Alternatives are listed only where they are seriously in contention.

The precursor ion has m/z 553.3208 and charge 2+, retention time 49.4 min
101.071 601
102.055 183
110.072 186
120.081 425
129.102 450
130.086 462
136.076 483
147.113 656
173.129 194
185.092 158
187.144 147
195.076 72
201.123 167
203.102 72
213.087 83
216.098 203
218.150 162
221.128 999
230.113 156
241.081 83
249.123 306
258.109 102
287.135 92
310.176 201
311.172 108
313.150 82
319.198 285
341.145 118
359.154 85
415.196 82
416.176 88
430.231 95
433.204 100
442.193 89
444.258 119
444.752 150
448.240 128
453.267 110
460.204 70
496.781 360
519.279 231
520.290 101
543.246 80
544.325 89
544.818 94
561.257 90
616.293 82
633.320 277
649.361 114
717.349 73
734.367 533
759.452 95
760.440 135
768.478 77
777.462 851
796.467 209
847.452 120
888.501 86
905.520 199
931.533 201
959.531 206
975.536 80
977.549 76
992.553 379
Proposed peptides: {"LSQPRLTYK": 0.99}
Elemental formula: C50H84N14O14; Calculated monoisotopic mass: 1104.6291 Da; Precursor error: -1.9 ppm; Matched intensity: 51%; Bond coverage: 5 of 8; Neutral mass: 1104.627 Da; Termini: one end was not made by the enzyme; Residues whose order the peaks leave open: P4-T7
Assigned peaks: y1 = 147.113 | y2 = 310.176 | y6 = 777.462 | y7 = 905.520 | y7++ = 453.267 | y8 = 992.553 | y8++ = 496.781 | b2 = 201.123 | b7 = 796.467 | b8 = 959.531 | y1-H2O = 129.102 | y1-NH3 = 130.086 | y6-H2O = 759.452 | y6-NH3 = 760.440 | y7-NH3 = 888.501 | y7-H2O++ = 444.258 | y7-NH3++ = 444.752 | b3-H2O = 311.172 | a2 = 173.129 | a8 = 931.533 | int. SQ = 216.098 | int. SQP = 313.150 | imm. Q = 101.071 | imm. Y = 136.076

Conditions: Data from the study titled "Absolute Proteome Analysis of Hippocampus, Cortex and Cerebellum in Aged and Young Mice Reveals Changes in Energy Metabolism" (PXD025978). Biological source: Mus musculus. Experimental condition: strain: C57BL/10J; extract: SDS lysate, MED FASP LysC and trypsin digest. Peptides were generated by digestion with trypsin. Run on Q Exactive HF, fragmented with HCD.